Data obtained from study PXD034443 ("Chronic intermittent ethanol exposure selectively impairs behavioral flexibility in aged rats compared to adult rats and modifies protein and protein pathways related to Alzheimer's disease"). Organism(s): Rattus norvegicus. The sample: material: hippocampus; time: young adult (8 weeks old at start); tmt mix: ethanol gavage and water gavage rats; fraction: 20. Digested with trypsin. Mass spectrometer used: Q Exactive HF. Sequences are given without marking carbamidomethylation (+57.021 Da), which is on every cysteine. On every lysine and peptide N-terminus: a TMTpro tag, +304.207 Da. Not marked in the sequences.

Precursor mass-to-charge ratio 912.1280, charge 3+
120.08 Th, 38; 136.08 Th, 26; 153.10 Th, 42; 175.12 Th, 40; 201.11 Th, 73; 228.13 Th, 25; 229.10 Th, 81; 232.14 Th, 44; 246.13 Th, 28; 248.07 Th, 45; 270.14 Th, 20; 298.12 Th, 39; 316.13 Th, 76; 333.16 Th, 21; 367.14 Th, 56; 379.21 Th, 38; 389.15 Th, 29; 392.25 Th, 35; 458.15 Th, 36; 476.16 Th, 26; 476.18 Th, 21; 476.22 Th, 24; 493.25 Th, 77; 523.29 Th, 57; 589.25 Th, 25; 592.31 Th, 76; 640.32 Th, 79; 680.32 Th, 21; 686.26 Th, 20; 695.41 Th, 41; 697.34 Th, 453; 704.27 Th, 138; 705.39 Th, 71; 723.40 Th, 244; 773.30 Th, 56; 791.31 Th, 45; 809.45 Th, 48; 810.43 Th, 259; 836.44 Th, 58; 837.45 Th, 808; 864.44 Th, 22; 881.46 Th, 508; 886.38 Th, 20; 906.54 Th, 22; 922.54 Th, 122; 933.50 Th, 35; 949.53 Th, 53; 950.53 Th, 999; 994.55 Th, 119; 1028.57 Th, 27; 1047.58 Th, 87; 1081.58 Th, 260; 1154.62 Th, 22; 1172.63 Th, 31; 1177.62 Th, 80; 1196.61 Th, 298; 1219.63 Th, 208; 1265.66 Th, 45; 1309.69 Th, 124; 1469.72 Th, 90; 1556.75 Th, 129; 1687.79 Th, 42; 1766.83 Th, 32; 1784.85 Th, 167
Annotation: 175.12 [y1 +R] | 232.14 [y2 +G] | 379.21 [y3 +F] | 493.25 [y4 +N] | 640.32 [y5 +F] | 697.34 [y6 +G] | 810.43 [y7 +L] | 881.46 [y8 +A] | 994.55 [y9 +I] | 1081.58 [y10 +S] | 1196.61 [y11 +D] | 1309.69 [y12 +L] | 1469.72 [y13 +C] | 1556.75 [y14 +S] | 1687.79 [y15 +M] | 1784.85 [y16 +P] | 392.25 [b1 +S] | 523.29 [b2 +M] | 723.40 [b4 +SI] | 837.45 [b5 +N] | 950.53 [b6 +L] | 1047.58 [b7 +P] | 1265.66 [b9 +MS] | 476.22 [y4-NH3] | 680.32 [y6-NH3] | 864.44 [y8-NH3] | 1766.83 [y16-H2O] | 592.31 [b3-H2O] | 705.39 [b4-H2O] | 933.50 [b6-NH3] | 695.41 [a4] | 809.45 [a5] | 922.54 [a6] | 201.11 [internal-PM-CO] | 228.13 [internal-IN] | 229.10 [internal-PM] | 248.07 [internal-SC] | 298.12 [internal-PMS-H2O] | 316.13 [internal-PMS] | 389.15 [internal-CLD] | 476.16 [internal-PMSC] | 476.18 [internal-SCLD] | 589.25 [internal-PMSCL] | 704.27 [internal-PMSCLD] | 120.08 [imm. F]
Best match: SMSINLPMSCLDSIALGFNFGR
Confidence: 99%
Chemical formula: C113[13C]7H193N29[15N]2O35S3
Monoisotopic mass: 2733.3613 Da
Mass error: +0.3 ppm
From protein: Microtubule-associated protein 2 (Map2, P15146)
Organism: Rattus norvegicus